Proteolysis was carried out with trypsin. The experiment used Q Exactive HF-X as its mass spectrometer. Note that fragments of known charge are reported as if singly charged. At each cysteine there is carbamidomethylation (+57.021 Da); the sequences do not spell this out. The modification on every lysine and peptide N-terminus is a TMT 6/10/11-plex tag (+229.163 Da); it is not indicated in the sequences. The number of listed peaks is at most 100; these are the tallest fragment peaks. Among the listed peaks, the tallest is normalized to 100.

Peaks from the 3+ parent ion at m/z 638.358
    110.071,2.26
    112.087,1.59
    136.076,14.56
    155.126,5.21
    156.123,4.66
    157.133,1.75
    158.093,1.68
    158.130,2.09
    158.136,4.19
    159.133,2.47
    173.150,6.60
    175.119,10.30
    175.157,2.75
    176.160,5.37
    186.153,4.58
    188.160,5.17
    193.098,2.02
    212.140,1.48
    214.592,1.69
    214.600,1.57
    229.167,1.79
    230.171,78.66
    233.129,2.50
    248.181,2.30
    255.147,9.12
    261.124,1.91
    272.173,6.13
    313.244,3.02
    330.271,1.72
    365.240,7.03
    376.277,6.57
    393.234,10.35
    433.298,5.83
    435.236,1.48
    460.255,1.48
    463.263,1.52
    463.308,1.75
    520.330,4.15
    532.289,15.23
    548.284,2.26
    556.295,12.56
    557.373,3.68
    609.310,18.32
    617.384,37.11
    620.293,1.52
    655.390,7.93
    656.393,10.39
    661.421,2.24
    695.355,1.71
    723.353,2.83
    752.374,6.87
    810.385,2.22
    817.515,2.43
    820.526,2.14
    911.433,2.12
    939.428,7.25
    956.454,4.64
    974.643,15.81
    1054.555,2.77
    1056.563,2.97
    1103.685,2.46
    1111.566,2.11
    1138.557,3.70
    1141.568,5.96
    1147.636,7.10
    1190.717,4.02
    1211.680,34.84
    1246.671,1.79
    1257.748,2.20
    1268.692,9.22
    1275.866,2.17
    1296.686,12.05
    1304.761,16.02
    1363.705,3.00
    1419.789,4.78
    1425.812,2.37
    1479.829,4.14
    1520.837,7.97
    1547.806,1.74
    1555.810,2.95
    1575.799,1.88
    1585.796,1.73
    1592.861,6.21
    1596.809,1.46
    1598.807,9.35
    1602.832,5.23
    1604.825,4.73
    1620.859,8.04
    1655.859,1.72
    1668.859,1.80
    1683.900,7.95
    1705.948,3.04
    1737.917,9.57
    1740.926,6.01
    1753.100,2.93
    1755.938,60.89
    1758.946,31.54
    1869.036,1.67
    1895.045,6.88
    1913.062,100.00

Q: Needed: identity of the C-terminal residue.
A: Residue: lysine (K).

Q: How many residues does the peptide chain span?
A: The peptide has 11 residues.

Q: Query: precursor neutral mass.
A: Neutral mass = 3 × (m/z − 1.00728) = 1912.052 Da.

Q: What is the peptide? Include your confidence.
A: YTDNSEKPSGK (99%)

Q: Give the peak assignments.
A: 1913.06 = parent | 230.17 = whole tag | 617.38 = y4 | 609.31 = b3 | 1304.76 = y8 | 974.64 = y5 | 136.08 = imm. Y | 1296.69 = b7 | 393.23 = b1 | 1268.69 = a7 | 1520.84 = y10 | 939.43 = b6 | 365.24 = a1 | 376.28 = y1 | 433.30 = y2 | 1419.79 = y9 | 520.33 = y3 | 1190.72 = y7 | 723.35 = b4 | 1103.69 = y6 | 810.39 = b5 | 911.43 = a6 | 695.36 = a4

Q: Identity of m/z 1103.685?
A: Peak at m/z 1103.685, assigned y6: the last 6 residues (EKPSGK), charge 1+.

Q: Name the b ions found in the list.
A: b1, b3, b4, b5, b6 and b7.

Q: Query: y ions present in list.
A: y1, y2, y3, y4, y5, y6, y7, y8, y9 and y10.

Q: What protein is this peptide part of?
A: BCL-6 corepressor (BCOR, Q6W2J9), residues 1350 to 1360.